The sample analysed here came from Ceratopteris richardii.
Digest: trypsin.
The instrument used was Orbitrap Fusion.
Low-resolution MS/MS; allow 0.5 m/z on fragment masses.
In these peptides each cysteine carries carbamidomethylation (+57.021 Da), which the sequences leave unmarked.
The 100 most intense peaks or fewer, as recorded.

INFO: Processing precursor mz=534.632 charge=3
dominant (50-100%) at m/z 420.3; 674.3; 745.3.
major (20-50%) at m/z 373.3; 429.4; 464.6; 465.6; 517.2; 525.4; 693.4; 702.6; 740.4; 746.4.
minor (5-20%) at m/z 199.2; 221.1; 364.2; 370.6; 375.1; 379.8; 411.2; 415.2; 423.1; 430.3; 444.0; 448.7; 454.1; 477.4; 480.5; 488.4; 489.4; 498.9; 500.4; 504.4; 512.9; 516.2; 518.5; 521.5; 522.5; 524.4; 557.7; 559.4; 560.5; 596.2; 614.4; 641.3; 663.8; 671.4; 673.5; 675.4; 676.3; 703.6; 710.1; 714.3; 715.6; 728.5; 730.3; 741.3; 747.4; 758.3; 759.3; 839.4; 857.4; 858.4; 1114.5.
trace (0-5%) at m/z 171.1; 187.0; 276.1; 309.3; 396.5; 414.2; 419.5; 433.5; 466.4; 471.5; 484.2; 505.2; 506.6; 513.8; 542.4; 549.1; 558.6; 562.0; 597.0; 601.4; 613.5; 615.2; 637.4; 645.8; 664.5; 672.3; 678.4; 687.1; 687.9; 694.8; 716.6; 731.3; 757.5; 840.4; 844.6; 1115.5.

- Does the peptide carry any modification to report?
  Modifications to report: none.

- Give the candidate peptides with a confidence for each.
  VVLVMESVADALVEK
How sure: high
Competing matches: none in contention

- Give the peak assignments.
  171.1 (a2), 199.2 (b2), 276.1 (y2), 370.6 (b7-H2O++), 373.3 (y7++), 375.1 (y3), 411.2 (b4), 420.3 (b8-H2O++), 429.4 (b8++), 464.6 (b9++), 488.4 (y4), 557.7 (b11++), 559.4 (y5), 614.4 (b12++), 645.8 (y12++), 663.8 (b13++), 671.4 (b6), 672.3 (b6 M+1), 674.3 (y6), 675.4 (y6 M+1), 693.4 (y13-H2O++), 702.6 (y13++), 728.5 (b14++), 740.4 (b7-H2O), 741.3 (b7-H2O M+1), 745.3 (y7), 746.4 (y7 M+1), 758.3 (b7), 839.4 (b8-H2O), 840.4 (b8-H2O M+1), 857.4 (b8), 858.4 (b8 M+1), 1114.5 (b11), 1115.5 (b11 M+1)

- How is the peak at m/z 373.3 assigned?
  m/z 373.3: y7++, the last 7 residues (ADALVEK), charge 2+.